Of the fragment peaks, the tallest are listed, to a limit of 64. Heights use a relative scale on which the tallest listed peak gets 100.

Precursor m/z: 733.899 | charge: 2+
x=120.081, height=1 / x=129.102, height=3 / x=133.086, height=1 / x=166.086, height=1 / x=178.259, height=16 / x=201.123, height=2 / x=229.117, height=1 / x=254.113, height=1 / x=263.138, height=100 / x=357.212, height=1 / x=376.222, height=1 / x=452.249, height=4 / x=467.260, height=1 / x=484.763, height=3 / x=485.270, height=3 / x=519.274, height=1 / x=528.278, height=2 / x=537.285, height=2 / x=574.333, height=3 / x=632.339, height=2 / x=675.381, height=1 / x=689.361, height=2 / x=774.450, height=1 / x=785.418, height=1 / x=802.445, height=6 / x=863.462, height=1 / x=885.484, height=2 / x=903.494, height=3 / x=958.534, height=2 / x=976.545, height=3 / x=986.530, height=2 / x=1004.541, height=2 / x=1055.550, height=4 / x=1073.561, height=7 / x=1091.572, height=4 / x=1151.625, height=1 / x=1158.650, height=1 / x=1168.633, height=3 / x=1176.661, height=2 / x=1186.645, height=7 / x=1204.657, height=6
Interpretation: DLKQFGLTTSIPF [high]
Modifications: none
Calculated monoisotopic mass: 1465.7817 Da
Share of listed intensity explained: 79%
Bond coverage: 11 of 12
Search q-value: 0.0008
Observed mass: 1465.783 Da
Order not shown by the fragments: D1-L2
Peak identities: 120.08 [Imm-F] | 166.09 [y1] | 201.12 [a2] | 229.12 [b2] | 263.14 [y2] | 357.21 [b3] | 376.22 [y3] | 452.25 [b8(2+)] | 467.26 [b4-H2O] | 485.27 [b4] | 537.29 [b10-H2O(2+)] | 632.34 [b5] | 689.36 [b6] | 774.45 [a7] | 785.42 [b7-NH3] | 802.45 [b7] | 885.48 [b8-H2O] | 903.49 [b8] | 976.55 [a9] | 986.53 [b9-H2O] | 1004.54 [b9] | 1073.56 [b10-H2O] | 1091.57 [b10] | 1176.66 [a11] | 1186.65 [b11-H2O] | 1204.66 [b11]

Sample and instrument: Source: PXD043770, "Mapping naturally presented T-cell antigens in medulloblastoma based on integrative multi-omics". The sample under study is from Homo sapiens. Sample details: material: brain tumor tissue; clinical group: medulloblastoma; extract: HLA class II immunoprecipitation (Tü39 and L243). Peptides analyzed as is, no protease digest. Spectra from Orbitrap Fusion Lumos, fragmentation method HCD.